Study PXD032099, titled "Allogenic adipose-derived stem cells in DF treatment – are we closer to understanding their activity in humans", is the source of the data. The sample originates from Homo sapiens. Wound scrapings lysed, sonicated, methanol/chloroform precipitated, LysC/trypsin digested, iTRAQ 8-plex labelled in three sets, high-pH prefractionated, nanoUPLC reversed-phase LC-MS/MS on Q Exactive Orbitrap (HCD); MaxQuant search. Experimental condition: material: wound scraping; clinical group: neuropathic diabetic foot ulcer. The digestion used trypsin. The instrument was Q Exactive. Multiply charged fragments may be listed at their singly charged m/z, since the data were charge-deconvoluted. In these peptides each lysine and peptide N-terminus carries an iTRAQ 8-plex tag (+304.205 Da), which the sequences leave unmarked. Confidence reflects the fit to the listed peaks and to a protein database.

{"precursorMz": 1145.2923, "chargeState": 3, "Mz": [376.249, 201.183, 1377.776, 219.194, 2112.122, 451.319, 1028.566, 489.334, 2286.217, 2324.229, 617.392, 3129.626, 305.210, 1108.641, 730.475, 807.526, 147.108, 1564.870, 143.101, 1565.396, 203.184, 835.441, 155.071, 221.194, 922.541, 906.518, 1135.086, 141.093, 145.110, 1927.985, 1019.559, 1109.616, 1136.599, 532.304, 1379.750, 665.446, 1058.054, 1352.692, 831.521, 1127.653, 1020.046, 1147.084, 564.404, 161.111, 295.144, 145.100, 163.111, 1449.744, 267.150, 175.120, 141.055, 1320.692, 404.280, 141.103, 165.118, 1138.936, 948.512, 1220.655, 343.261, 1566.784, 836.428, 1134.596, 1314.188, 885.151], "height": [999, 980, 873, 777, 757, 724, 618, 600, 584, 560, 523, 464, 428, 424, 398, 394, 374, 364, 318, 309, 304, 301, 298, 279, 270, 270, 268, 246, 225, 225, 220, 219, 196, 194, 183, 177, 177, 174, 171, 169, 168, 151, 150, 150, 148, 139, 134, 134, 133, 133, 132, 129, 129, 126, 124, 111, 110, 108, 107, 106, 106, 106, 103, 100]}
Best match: AIQLTYNPDESSKPNMIDAATLK selected as M+1
Estimated confidence: 0.85
Runners-up: AIQLTYNPDESSKPN[+0.9840]MIDAATLK - 0.10
The extra dalton could be deamidation or an isotope peak.
PTMs: only the fixed ones; Calculated mass: 3431.8738 Da; Explained intensity: 39%; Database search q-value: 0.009; Species: Homo sapiens; Measured neutral mass: 3432.855 Da (M+1 peak)
Explained peaks under the best match:
y1: 451.319
y2: 564.404
y3: 665.446
y5: 807.526
y6: 922.541
y10: 1377.776
b1: 376.249
b2: 489.334
b3: 617.392
b4: 730.475
b5: 831.521
b7: 1108.641
b9: 1320.692
b10: 1449.744
b13++: 1028.566
b13-H2O++: 1019.559
b13-NH3++: 1020.046
intact tag: 305.210